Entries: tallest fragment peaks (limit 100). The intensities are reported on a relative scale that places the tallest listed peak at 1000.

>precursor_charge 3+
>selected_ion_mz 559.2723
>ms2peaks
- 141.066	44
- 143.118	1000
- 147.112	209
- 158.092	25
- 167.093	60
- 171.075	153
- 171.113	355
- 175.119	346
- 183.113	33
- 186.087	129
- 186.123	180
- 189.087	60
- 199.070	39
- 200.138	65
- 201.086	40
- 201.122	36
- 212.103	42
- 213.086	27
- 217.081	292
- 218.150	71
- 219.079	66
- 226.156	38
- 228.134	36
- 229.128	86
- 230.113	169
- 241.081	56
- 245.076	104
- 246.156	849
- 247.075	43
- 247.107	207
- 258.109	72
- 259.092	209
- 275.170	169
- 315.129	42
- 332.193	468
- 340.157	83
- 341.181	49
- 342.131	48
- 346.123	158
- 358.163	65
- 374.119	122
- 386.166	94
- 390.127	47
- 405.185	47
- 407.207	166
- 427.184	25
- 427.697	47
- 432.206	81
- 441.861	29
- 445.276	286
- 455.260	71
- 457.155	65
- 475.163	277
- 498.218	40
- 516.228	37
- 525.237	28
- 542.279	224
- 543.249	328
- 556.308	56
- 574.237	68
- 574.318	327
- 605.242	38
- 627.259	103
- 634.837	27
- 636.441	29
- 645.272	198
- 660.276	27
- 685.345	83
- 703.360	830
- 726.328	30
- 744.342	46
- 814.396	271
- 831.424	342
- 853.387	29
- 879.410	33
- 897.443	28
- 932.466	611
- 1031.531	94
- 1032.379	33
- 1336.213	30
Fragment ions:
143.12	a2
147.11	y1
171.11	b2
186.09	internal-GGA
189.09	internal-TN[+0.9840]-28
199.07	internal-TN[+0.9840]-18
200.14	y2-18
201.12	y2-17
212.10	internal-TQ-18
217.08	internal-TN[+0.9840]
218.15	y2
228.13	internal-LGG
230.11	internal-TQ
241.08	internal-EE-18
245.08	internal-N[+0.9840]E
258.11	internal-QE
259.09	internal-EE
275.17	y3
332.19	y4
346.12	internal-TN[+0.9840]E
358.16	internal-EEV
374.12	internal-N[+0.9840]EE
407.21	y8-18^2
445.28	y5
475.16	internal-TN[+0.9840]EE
498.22	b5-18
516.23	b5
556.31	y6-18
574.32	y6
627.26	b6-18
645.27	b6
685.35	y7-18
703.36	y7
726.33	b7-18
744.34	b7
814.40	y8-17
831.42	y8
932.47	y9
1031.53	y10
Matches:
* AVTN[+0.9840]EEVTQEELGGAK	0.95
Modifications: deamidation on N4 | Elemental formula: C69H114N18O30 | Calculated mass: 1674.7948 Da | Bonds covered: 12 of 15 | From protein: Propionyl-CoA carboxylase beta chain, mitochondrial (pccb-1, Q20676) | Residues: 229-244 | Species: Caenorhabditis elegans | Precursor neutral mass: 1674.795 Da

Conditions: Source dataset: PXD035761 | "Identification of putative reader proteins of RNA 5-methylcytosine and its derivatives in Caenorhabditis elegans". Source species: Caenorhabditis elegans. Experimental condition: material: whole worm lysate, RNA bait pulldown; time: gravid adult; medium: NGM plates with E. coli HB101. The digesting enzyme was trypsin. The experiment used Q Exactive as its mass spectrometer. Fragments with a clear isotope pattern were recalculated as singly charged ions.